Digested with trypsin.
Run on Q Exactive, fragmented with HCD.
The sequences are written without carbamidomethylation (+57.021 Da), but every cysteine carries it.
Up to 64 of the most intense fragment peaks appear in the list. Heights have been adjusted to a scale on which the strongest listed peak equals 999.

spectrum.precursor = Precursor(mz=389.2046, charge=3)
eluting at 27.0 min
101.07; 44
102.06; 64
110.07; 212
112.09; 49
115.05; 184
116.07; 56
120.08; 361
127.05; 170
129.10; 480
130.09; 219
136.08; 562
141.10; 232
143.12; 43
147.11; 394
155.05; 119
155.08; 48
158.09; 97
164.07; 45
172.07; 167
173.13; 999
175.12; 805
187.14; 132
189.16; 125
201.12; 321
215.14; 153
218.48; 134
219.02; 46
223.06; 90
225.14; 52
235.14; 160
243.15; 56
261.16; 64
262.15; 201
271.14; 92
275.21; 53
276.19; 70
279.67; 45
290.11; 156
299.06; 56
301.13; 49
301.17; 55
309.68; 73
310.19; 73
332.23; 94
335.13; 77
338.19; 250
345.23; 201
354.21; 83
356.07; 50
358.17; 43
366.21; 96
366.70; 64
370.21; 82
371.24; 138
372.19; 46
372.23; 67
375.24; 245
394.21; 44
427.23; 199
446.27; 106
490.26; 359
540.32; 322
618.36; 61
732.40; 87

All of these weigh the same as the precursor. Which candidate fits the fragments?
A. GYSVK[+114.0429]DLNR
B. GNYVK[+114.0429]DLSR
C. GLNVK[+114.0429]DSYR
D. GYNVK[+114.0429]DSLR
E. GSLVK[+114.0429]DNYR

B, peptide GNYVK[+114.0429]DLSR.

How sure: 99%
Ions assigned: y1 +R 175.12 | y2 +S 262.15 | y3 +L 375.24 | y4 +D 490.26 | y5 +K[+114.0429] 732.40 | y5++ 366.70 | b2 +GN 172.07 | b3 +Y 335.13 | y1-NH3 158.09 | b2-NH3 155.05 | imm. R-NH3 112.09 | imm. Y 136.08